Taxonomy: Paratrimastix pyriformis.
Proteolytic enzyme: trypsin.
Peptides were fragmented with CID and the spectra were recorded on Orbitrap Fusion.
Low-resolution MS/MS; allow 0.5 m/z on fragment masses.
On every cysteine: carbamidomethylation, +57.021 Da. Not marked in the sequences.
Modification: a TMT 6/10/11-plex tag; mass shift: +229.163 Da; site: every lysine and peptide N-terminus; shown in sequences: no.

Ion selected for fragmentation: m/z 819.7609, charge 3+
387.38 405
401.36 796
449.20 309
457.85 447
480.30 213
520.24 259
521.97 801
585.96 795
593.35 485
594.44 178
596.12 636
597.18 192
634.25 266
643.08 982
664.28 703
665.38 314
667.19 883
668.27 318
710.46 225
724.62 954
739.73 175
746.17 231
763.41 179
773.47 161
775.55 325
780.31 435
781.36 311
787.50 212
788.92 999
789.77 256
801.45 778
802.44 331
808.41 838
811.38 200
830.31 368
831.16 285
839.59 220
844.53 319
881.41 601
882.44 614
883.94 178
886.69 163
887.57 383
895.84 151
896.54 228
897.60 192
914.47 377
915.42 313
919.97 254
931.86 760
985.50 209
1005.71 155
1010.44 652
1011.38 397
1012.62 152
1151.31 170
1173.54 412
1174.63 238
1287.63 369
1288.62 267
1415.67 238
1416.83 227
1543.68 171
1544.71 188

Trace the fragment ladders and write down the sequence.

The precursor appears at m/z 819.7609 with charge 3+; its neutral mass is 2456.261 Da.

From a start of water plus a proton (19.018), the y ions read from the C-terminal end:
y(n) 449.20: +430.18 = an unread stretch
y(n) 596.12: +146.92 = F
y(n) 667.19: +71.07 = A
y(n) 780.31: +113.12 = L/I
y(n) 881.41: +101.10 = T
y(n) 1010.44: +129.03 = E
y(n) 1173.54: +163.10 = Y
y(n) 1287.63: +114.09 = N
y(n) 1415.67: +128.04 = Q
y(n) 1543.68: +128.01 = Q
From the last y ion up to MH+: 913.59 = an unread stretch

Starting from a proton (1.007), the b series reads from the N-terminus:
b2 480.30: +479.29 = a mass that would fit H + L/I, or S + Y, after taking off the terminal +229.16
b3 593.35: +113.05 = L/I
b5 801.45: +208.10 = a mass that would fit A + H
b6 914.47: +113.02 = L/I

Together the steps give <479.29>L<208.10>LQQNYETLAF<430.18>, with each open stretch written as its mass. Read L as L or I.

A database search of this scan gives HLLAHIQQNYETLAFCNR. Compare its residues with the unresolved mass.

479.29: [TMT6plex]-HL, 479.306 by calculation
208.10: AH, 208.096 by calculation
430.18: C[Carbamidomethyl]NR, 430.175 by calculation
The whole peptide comes to 2456.259 Da, against 2456.261 measured.

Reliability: near certain
Peak labels:
788.92  b11^2
643.08  b9^2
724.62  b10^2
667.19  y5
521.97  b7^2
401.36  b5^2
585.96  b8^2
801.45  b5
931.86  b14^2
1010.44  y8
596.12  y4
881.41  y7
593.35  b3
457.85  b6^2
780.31  y6
1173.54  y9
1011.38  y8 isotope
914.47  b6
1287.63  y10
802.44  b5 isotope
668.27  y5 isotope
449.20  y3
1288.62  y10 isotope
1415.67  y11
1174.63  y9 isotope
1416.83  y11 isotope
839.59  b12^2
480.30  b2
597.18  y4 isotope
1544.71  y12 isotope
763.41  y12-H2O^2 or y6-NH3
594.44  b3 isotope
1543.68  y12
773.47  a5
895.84  b13^2